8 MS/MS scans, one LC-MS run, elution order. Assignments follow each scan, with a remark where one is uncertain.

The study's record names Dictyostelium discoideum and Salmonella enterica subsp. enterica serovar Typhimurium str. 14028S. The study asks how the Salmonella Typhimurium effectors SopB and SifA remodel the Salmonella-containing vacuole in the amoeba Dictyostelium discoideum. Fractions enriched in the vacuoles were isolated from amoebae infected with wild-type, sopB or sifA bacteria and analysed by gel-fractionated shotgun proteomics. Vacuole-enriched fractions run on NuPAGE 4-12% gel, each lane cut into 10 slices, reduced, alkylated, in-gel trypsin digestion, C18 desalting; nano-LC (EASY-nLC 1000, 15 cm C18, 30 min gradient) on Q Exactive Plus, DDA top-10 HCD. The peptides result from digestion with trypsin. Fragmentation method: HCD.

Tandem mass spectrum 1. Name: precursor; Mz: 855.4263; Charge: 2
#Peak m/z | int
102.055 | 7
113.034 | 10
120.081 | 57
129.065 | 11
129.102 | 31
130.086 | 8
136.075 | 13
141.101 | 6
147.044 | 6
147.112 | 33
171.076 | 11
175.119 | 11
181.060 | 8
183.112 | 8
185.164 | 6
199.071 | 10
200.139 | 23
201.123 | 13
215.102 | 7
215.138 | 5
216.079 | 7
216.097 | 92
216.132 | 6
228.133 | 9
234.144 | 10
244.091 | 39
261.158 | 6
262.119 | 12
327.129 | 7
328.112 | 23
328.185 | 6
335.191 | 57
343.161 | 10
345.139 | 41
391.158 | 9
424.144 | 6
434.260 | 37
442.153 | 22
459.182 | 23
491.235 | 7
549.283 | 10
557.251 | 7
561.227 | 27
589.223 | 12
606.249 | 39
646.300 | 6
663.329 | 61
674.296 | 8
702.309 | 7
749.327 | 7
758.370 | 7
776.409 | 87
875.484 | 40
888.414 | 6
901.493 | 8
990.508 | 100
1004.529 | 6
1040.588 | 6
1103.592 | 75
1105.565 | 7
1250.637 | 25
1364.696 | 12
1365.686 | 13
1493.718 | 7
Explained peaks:
- 102.055: E immonium
- 120.081: F immonium
- 129.102: y1-H2O
- 130.086: y1-NH3
- 147.112: y1
- 183.112: internal VT-H2O
- 199.071: b2-NH3
- 200.139: internal IN-CO
- 201.123: internal VT
- 215.102: internal DV
- 216.097: b2
- 216.132: y2-H2O
- 228.133: internal IN
- 234.144: y2
- 244.091: internal NE
- 261.158: internal FL
- 262.119: internal NF
- 327.129: b3-H2O
- 328.112: b3-NH3
- 328.185: internal LDV
- 335.191: y3
- 343.161: internal IND
- 345.139: b3
- 391.158: internal ENF
- 434.260: y4
- 442.153: b4-NH3
- 459.182: b4
- 549.283: y5
- 589.223: b5-NH3
- 606.249: b5
- 646.300: y6-NH3
- 663.329: y6
- 702.309: b6-NH3
- 776.409: y7
- 875.484: y8
- 990.508: y9
- 1103.592: y10
- 1364.696: y12
Top hit: TNENFLDVINDVTSK selected as M+1 (0.99)
Explained intensity: 81%
Protein: Enoyl reductase (ER) domain-containing protein (DDB_G0272440, Q75JT6)
Protein's organism: Dictyostelium discoideum

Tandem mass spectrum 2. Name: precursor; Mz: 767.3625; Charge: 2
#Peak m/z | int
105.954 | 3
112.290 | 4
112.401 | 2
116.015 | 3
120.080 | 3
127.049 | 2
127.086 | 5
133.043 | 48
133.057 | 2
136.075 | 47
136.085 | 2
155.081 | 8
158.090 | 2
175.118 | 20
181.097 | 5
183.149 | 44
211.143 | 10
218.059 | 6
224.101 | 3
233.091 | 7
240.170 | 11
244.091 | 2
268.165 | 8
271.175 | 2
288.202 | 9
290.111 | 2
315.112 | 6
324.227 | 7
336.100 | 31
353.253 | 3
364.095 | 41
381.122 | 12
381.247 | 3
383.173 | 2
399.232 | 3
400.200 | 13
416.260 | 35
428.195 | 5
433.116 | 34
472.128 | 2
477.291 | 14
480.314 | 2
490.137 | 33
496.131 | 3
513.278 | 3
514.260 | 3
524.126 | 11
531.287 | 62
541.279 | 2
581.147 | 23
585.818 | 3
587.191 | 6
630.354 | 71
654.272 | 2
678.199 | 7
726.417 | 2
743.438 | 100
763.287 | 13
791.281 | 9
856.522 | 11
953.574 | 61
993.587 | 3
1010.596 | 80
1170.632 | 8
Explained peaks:
- 116.015: a1
- 127.086: internal GP-CO
- 133.043: C(cam) immonium
- 136.075: Y immonium
- 155.081: internal GP
- 158.090: y1-NH3
- 175.118: y1
- 183.149: internal PI-CO
- 211.143: internal PI
- 218.059: internal C[+57.0215]G
- 244.091: internal DQ
- 268.165: internal GPI
- 271.175: y2-NH3
- 288.202: y2
- 315.112: internal C[+57.0215]GP
- 324.227: internal PIL
- 336.100: a3
- 364.095: b3
- 381.122: internal GYC[+57.0215]
- 381.247: internal GPIL
- 399.232: y3-NH3
- 416.260: y3
- 428.195: internal C[+57.0215]GPI
- 477.291: y8++
- 496.131: a4
- 513.278: y4-H2O
- 514.260: y4-NH3
- 524.126: b4
- 531.287: y4
- 581.147: b5
- 585.818: y10++
- 630.354: y5
- 678.199: b6
- 726.417: y6-NH3
- 743.438: y6
- 763.287: a7
- 791.281: b7
- 856.522: y7
- 953.574: y8
- 1010.596: y9
- 1170.632: y10
Top hit: C[+39.9949]GYC[+57.0215]GPILVDQLR (0.70)

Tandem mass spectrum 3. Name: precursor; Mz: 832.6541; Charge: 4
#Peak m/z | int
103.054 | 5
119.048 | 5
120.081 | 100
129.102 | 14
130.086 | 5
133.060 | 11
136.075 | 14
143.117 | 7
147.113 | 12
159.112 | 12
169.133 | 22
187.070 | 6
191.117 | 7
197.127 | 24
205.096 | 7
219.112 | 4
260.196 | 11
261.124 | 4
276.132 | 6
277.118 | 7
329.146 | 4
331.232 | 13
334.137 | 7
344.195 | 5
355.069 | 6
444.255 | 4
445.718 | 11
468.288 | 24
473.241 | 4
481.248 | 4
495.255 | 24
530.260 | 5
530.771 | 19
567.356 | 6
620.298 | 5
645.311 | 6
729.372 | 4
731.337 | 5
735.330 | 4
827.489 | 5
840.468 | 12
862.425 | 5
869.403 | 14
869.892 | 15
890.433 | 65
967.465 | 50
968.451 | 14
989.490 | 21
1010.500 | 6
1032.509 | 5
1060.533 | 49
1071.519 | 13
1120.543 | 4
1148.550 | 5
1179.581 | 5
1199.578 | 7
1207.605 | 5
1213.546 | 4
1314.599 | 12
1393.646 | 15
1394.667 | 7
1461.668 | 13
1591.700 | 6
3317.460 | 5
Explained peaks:
- 120.081: F immonium
- 129.102: y1-H2O
- 130.086: y1-NH3
- 136.075: Y immonium
- 147.113: y1
- 159.112: a2
- 169.133: internal PV-CO
- 187.070: internal GE
- 191.117: internal AF-CO
- 197.127: internal PV
- 205.096: internal FG
- 219.112: internal AF
- 260.196: y2
- 276.132: internal AFG
- 277.118: internal FE
- 331.232: y3
- 334.137: internal FGE
- 344.195: internal PVF
- 444.255: b4
- 445.718: b8++
- 468.288: y4
- 495.255: b9++
- 530.771: b10++
- 567.356: y5
- 645.311: y16+++
- 731.337: y12++
- 735.330: internal PVFEFD
- 840.468: y7
- 869.403: y14++
- 890.433: b8
- 967.465: y16++
- 989.490: b9
- 1060.533: b10
- 1071.519: y9
- 1199.578: y10
- 1207.605: b11
- 1314.599: y11
- 1393.646: y24++
- 1461.668: y12
Top hit: SVTRPYGEVAFGEPVFEFDQC[+57.0215]ASWVHALK selected as M+1 (0.99)
Explained intensity: 81%
Protein: Actin-related protein 2/3 complex subunit 1 (arcA, O96622)
Protein's organism: Dictyostelium discoideum

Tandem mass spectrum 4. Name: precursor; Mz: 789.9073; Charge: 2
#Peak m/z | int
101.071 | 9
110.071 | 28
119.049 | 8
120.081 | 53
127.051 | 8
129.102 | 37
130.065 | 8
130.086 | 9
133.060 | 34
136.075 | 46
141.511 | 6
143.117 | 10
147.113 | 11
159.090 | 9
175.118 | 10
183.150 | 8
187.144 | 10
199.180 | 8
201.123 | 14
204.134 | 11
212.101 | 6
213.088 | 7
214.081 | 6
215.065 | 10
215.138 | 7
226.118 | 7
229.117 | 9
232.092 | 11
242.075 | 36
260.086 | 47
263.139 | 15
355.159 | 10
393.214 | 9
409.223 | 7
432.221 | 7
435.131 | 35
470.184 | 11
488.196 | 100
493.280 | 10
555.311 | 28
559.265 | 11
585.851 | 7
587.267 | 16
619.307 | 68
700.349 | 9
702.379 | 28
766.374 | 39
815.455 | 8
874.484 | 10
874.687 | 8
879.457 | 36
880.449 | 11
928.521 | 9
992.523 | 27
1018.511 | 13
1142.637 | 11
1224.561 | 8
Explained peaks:
- 120.081: F immonium
- 129.102: y1-H2O
- 130.086: y1-NH3
- 147.113: y1
- 201.123: internal SL
- 229.117: internal LD
- 232.092: a2
- 242.075: b2-H2O
- 260.086: b2
- 355.159: b3-H2O
- 393.214: y3
- 470.184: b4-H2O
- 488.196: b4
- 555.311: y5-CH4SO
- 559.265: a5
- 587.267: b5
- 619.307: y5
- 700.349: b6
- 702.379: y6-CH4SO
- 766.374: y6
- 815.455: y7-CH4SO
- 879.457: y7
- 1142.637: y10-CH4SO
Top hit: [+57.0215]-DSLDVIIFPEM[+15.9949]VK (0.55); else D[+57.0215]SLDVIIFPEM[+15.9949]VK (0.15)
These differ only in where the modification sits.

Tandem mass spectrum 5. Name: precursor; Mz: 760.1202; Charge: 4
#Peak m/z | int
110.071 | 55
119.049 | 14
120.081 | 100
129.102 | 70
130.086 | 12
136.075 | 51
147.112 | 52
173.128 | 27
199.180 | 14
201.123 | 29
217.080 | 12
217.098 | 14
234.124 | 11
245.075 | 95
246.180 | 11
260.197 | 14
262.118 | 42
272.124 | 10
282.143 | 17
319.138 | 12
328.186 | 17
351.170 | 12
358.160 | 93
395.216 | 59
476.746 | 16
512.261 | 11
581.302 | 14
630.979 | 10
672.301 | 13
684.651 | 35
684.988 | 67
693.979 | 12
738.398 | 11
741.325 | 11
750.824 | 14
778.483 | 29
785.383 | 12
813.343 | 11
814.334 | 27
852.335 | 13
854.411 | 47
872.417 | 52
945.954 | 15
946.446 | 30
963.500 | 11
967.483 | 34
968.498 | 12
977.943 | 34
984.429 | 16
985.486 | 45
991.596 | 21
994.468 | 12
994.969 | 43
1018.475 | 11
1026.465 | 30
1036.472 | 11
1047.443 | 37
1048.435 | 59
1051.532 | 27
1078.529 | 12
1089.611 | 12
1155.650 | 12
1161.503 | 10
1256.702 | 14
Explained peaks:
- 110.071: H immonium
- 120.081: F immonium
- 129.102: y1-H2O
- 130.086: y1-NH3
- 136.075: Y immonium
- 147.112: y1
- 173.128: a2
- 201.123: b2
- 282.143: internal PPS
- 351.170: y3
- 581.302: b11-H2O++
- 672.301: b6
- 684.651: y18+++
- 684.988: y18+++ isotope
- 785.383: b7
- 854.411: b8-H2O
- 872.417: b8
- 967.483: b9-H2O
- 968.498: b9-NH3
- 977.943: y17++
- 985.486: b9
- 994.468: y18-CH4SO++
- 994.969: y18-CH4SO++ isotope
- 1026.465: y18++
- 1036.472: y9-CH4SO
Top hit: ISGYHNLSIPPSASVLHYALEC[+57.0215]FEGM[+15.9949]K selected as M+1 (0.90)
Explained intensity: 50%
Protein: Branched-chain-amino-acid aminotransferase (bcaA, Q54N47)
Protein's organism: Dictyostelium discoideum

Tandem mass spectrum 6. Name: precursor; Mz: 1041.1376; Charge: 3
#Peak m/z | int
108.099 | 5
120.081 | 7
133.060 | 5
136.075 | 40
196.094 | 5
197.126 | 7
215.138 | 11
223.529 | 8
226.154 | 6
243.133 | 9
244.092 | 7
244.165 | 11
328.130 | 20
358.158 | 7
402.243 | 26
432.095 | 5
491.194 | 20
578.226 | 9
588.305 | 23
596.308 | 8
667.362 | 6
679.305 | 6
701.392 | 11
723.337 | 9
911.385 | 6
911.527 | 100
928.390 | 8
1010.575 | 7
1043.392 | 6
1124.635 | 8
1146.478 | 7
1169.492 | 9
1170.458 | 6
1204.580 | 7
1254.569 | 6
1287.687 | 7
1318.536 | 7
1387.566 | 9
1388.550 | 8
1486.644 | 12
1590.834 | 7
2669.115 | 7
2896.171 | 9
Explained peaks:
- 136.075: Y immonium
- 215.138: a2
- 226.154: y2-H2O
- 243.133: b2
- 244.165: y2
- 358.158: b3
- 596.308: y5
- 928.390: y8
- 1387.566: y12
- 1486.644: y13
Top hit: LEDQEGYDTIEQVIVAC[+57.0215]LDC[+57.0215]GDHTNPK selected as M+2 (0.90)
Explained intensity: 24%
Protein: ER membrane protein complex subunit 2 (emc2, Q86K48)
Protein's organism: Dictyostelium discoideum

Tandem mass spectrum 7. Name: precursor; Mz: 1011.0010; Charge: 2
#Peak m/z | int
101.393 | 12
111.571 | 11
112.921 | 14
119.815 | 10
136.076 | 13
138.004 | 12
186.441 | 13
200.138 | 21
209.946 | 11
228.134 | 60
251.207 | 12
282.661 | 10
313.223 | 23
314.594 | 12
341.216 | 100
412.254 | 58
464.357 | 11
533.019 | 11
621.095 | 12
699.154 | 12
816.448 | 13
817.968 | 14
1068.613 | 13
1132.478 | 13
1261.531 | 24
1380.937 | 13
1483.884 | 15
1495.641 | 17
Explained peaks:
- 136.076: Y immonium
- 200.138: a2
- 228.134: b2
- 313.223: a3
- 341.216: b3
- 412.254: b4
- 1495.641: y13
Top hit: NLLAISFETSYTFDAAEK selected as M+1 (0.60)

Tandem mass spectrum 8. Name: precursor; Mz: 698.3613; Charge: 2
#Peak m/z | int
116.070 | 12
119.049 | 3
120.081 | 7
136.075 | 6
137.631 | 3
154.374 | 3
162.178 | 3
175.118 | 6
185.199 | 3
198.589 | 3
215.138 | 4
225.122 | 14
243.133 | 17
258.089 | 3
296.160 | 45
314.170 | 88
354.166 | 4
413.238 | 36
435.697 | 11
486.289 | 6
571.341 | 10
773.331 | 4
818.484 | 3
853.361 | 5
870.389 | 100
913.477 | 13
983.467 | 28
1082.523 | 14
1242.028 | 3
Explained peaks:
- 120.081: F immonium
- 136.075: Y immonium
- 175.118: y1
- 215.138: a2
- 225.122: b2-H2O
- 243.133: b2
- 258.089: internal PC[+57.0215]
- 296.160: b3-H2O
- 314.170: b3
- 413.238: b4
- 435.697: y7++
- 773.331: y6
- 853.361: y7-NH3
- 870.389: y7
- 983.467: y8
Top hit: [+27.9949]-ITAVIPC[+57.0215]FGYAR (0.85)
Explained intensity: 82%
Protein: Ribose-phosphate pyrophosphokinase A (prsA, Q54PA9)
Protein's organism: Dictyostelium discoideum